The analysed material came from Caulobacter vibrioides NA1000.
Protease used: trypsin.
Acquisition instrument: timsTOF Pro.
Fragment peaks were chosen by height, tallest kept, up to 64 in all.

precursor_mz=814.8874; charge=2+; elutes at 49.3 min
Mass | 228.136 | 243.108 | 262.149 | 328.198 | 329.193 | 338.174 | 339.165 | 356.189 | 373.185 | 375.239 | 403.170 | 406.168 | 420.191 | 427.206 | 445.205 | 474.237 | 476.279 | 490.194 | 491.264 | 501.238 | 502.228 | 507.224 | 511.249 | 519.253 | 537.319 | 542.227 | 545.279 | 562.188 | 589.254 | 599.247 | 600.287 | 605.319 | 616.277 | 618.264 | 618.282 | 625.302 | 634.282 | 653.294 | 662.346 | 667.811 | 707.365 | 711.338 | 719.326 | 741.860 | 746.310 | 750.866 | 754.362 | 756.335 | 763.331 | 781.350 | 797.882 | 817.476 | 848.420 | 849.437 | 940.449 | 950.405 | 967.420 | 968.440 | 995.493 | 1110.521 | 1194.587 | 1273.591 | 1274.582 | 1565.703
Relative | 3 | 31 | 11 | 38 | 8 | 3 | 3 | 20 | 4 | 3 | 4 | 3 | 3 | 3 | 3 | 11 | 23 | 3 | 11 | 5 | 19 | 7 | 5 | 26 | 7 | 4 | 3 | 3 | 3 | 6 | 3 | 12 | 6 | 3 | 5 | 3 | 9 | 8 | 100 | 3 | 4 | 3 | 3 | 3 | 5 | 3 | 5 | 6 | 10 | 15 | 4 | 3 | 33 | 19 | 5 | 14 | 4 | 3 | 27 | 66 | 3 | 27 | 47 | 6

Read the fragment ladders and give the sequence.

The precursor at m/z 814.8874, charge 2+, has a neutral mass of 1627.760 Da.

y ladder (C-terminus first), start = water + proton (19.018):
y2 262.149: +243.131 = perhaps D + K, or R + S (order unknown)
y3 375.239: +113.090 = L/I
y4 476.279: +101.040 = T
y5 605.319: +129.040 = E
y6 662.346: +57.027 = G
y7 848.420: +186.074 = W
y8 995.493: +147.073 = F
y9 1110.521: +115.028 = D
y10 1273.591: +163.070 = Y
End of the y ladder to MH+: 355.18 = an unresolved gap

We read the b series from the N-terminus, starting from a proton (1.007):
b? 243.108: +242.101 = perhaps N + Q (order unknown)
b? 356.189: +113.081 = L/I
b? 519.253: +163.064 = Y
b? 634.282: +115.029 = D
b? 781.350: +147.068 = F
b? 967.420: +186.070 = W

Together the steps give [gap 242.101]LYDFWGETL[gap 243.131], with each open stretch written as its mass. L = Leu or Ile.

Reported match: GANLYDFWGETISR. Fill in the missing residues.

The gap of 242.101 is GAN, calculated 242.102.
The gap of 243.131 is SR, calculated 243.133.
Its calculated mass is 1627.763 Da, and the precursor gives 1627.760.

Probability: 99%
Peaks accounted for:
262.15 → y2 +SR
375.24 → y3 +I
476.28 → y4 +T
605.32 → y5 +E
662.35 → y6 +G
848.42 → y7 +W
995.49 → y8 +F
1110.52 → y9 +D
1273.59 → y10 +Y
750.87 → y12++ +NL
243.11 → b3 +GAN
356.19 → b4 +L
519.25 → b5 +Y
634.28 → b6 +D
781.35 → b7 +F
967.42 → b8 +W
741.86 → y12-H2O++
339.17 → b4-NH3
501.24 → b5-H2O
502.23 → b5-NH3
616.28 → b6-H2O
763.33 → b7-H2O
950.41 → b8-NH3
328.20 → a4
491.26 → a5
228.14 → int. NL